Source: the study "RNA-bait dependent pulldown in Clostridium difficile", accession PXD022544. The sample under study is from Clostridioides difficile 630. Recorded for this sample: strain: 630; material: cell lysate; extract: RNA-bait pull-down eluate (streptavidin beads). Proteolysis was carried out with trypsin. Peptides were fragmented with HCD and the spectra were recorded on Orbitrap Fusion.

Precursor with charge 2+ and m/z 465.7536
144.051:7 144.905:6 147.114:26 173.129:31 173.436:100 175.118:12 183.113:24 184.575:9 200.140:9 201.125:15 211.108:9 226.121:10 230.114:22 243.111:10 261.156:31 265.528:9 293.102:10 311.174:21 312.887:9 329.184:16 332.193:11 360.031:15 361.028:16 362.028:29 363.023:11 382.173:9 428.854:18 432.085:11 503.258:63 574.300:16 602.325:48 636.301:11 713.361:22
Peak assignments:
- y1, 147.114
- y2, 261.156
- y3, 332.193
- y6, 503.258
- y7, 602.325
- b2, 201.125
- b3, 329.184
- y8-NH3, 713.361
- b2-H2O, 183.113
- b3-H2O, 311.174
- a2, 173.129
- internal TQ, 230.114
- internal GAN, 243.111
Potential peptides:
  VTQVGGGANK (prob. 0.99)
Mods: none
Formula: C38H67N13O14
Theoretical neutral mass: 929.4930 Da
Share of listed intensity explained: 51%
Protein match: Cell wall binding protein cwp13 (cwp13, Q186V9)
Protein positions: 773-782
Observed mass: 929.493 Da